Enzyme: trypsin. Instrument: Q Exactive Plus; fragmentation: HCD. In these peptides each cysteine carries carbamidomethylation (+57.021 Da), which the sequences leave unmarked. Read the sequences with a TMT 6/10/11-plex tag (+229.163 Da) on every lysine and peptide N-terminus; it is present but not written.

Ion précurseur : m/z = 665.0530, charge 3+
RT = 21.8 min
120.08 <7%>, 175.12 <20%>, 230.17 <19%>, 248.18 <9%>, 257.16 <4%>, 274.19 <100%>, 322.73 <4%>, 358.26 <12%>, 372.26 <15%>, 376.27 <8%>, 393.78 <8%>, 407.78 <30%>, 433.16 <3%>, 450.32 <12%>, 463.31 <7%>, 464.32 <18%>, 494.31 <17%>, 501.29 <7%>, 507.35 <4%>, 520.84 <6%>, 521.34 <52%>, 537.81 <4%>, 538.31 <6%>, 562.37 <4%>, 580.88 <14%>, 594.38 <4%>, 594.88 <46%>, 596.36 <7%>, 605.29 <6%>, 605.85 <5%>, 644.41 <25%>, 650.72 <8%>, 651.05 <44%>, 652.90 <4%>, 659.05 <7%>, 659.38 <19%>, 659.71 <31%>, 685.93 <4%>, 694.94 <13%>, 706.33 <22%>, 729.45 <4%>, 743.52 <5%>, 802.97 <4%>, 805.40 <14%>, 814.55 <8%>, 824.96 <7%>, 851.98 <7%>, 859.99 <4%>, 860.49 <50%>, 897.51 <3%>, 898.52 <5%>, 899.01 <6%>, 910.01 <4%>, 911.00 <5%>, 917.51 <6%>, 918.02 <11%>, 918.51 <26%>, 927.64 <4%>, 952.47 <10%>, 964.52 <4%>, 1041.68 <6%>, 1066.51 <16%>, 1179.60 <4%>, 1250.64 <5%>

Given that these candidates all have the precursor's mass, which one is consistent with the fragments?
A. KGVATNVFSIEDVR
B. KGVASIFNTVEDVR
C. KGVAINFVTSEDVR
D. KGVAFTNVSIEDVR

Option C: KGVAINFVTSEDVR.

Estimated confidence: 0.99
Fragment matches:
m/z 120.08: imm. F
m/z 175.12: y1+
m/z 230.17: whole tag
m/z 257.16: y2-NH3+
m/z 274.19: y2+
m/z 322.73: b2++
m/z 372.26: b3++
m/z 407.78: b4++
m/z 433.16: int. TSED
m/z 464.32: b5++
m/z 521.34: b6++
m/z 594.88: b7++
m/z 605.29: y5+
m/z 644.41: b8++
m/z 659.05: p-H2O+++
m/z 659.38: p-NH3+++
m/z 659.71: p-NH3+++ isotope
m/z 685.93: b9-H2O++
m/z 694.94: b9++
m/z 706.33: y6+
m/z 729.45: b10-H2O++
m/z 743.52: b3+
m/z 802.97: b11++
m/z 805.40: y7+
m/z 814.55: b4+
m/z 851.98: b12-NH3++
m/z 860.49: b12++
m/z 927.64: b5+
m/z 952.47: y8+
m/z 1041.68: b6+
m/z 1066.51: y9+
m/z 1179.60: y10+
m/z 1250.64: y11+